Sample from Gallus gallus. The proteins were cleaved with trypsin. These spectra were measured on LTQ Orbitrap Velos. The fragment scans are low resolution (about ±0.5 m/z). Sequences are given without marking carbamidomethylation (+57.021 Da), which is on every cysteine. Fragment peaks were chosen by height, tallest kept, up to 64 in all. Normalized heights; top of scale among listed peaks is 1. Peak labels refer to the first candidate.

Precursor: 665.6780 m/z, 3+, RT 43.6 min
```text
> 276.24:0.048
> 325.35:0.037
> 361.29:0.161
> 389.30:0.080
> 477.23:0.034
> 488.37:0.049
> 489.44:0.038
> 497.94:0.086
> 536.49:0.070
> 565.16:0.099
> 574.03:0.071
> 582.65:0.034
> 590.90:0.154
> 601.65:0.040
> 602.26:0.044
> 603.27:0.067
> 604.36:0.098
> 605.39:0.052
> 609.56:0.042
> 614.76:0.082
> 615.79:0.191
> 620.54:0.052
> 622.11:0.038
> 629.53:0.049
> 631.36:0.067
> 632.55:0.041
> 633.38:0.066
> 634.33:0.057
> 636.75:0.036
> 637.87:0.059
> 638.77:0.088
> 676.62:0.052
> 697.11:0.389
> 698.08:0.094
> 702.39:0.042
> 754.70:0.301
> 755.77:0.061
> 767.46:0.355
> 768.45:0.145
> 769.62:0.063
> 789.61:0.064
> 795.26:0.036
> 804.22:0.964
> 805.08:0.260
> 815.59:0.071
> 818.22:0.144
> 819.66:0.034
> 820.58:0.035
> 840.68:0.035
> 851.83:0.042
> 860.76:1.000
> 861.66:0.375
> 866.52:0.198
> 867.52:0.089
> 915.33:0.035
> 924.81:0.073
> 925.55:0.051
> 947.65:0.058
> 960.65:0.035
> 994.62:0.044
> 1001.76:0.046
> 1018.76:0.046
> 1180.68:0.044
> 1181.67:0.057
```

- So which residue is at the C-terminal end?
  It is arginine (R).

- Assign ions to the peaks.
  y15^2+ (860.76) | y14^2+ (804.22) | y12^2+ (697.11) | y6 (767.46) | y13^2+ (754.70) | y7 (866.52) | y3 (361.29) | y10^2+ (590.90) | y6 isotope (768.45) | b14^2+ (818.22) | y5 (604.36) | y7 isotope (867.52) | y8^2+ (497.94) | b11^2+ (614.76) | b3 (389.30) | y16^2+ (924.81) | b7 (815.59) | y5 isotope (605.39) | b4 (488.37) | b2 (276.24) | b9 (1001.76) | y10 (1180.68) | y8 (994.62) | b6 (702.39)

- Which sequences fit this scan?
  M(+15.99)KIVDVIGEKVYQDGER (0.99)

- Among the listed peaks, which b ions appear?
  b2, b3, b4, b6, b7, b9, b11 and b14.